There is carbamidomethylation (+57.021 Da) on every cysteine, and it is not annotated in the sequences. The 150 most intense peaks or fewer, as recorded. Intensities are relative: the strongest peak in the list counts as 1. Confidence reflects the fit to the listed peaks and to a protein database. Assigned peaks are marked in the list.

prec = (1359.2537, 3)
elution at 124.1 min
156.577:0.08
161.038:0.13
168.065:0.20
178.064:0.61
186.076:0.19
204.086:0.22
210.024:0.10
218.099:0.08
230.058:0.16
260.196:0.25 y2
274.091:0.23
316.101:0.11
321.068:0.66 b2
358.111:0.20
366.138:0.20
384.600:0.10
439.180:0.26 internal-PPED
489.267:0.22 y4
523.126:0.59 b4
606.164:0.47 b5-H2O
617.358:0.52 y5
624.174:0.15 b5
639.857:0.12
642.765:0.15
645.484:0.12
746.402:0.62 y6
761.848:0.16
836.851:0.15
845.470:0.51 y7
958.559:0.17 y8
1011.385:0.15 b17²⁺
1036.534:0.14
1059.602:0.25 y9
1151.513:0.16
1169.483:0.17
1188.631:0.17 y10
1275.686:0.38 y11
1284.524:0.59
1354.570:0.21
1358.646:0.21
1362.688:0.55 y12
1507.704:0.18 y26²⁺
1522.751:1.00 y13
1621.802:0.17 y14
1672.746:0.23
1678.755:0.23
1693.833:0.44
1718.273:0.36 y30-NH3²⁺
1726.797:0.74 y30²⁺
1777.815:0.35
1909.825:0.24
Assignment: CCSDTPPEDCER[+0.9840]DVADLFQSAVCSSETLVEKNDLK (prob. 80%); else CCSDTPPEDCERDVADLFQ[+0.9840]SAVCSSETLVEKNDLK (prob. 5%)
The fragments leave the site open.

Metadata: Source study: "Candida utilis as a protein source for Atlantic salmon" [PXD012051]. This sample is of Salmo salar origin. Experimental condition: material: blood plasma. The peptides result from digestion with trypsin. Measured on Q Exactive.